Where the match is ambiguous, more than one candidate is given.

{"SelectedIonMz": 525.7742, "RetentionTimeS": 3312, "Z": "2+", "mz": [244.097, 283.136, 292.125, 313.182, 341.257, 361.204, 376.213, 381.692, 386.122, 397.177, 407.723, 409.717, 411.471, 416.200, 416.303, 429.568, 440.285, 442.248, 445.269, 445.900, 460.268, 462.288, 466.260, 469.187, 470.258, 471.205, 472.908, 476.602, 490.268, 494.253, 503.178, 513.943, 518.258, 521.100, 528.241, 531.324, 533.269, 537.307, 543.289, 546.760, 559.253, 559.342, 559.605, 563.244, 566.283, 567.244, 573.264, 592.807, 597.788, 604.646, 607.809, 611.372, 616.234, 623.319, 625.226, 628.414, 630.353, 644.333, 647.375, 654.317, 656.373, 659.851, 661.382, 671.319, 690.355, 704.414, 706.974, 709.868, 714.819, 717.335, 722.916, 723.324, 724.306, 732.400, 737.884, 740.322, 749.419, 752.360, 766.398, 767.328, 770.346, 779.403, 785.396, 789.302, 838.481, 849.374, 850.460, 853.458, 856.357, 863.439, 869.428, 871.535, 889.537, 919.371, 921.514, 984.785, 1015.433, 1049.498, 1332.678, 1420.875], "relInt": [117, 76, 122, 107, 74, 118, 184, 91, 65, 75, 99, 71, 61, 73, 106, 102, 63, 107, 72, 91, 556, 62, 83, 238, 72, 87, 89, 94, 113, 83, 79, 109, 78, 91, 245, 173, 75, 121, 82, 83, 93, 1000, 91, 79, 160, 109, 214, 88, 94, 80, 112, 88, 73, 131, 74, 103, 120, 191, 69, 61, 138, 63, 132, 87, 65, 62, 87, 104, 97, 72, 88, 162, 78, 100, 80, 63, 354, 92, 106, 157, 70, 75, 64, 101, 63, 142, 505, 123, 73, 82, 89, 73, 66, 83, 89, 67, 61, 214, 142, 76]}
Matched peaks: 361.204 y3+, 460.268 y4+, 559.342 y5+, 573.264 b5-H2O+, 690.355 b6+, 732.400 y6-NH3+, 749.419 y6+, 850.460 y7+, 921.514 y8+
Interpretation: EATW(+3.99)VVDVK, 90%
PTMs: oxidation to kynurenine on W4
Monoisotopic mass: 1049.5393 Da
Precursor error: -5.2 ppm
Matched intensity: 25%
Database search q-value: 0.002
From protein: Sterol carrier protein 2 (SCP2, P22307)
Position in protein: 471-479
Protein's organism: Homo sapiens
Measured neutral mass: 1049.534 Da

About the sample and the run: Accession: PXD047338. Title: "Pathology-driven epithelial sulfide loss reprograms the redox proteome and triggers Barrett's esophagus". The biological material was derived from Homo sapiens. Recorded for this sample: material: esophageal biopsy. Proteins were cut into peptides with trypsin. Mass spectrometer used: timsTOF Pro 2.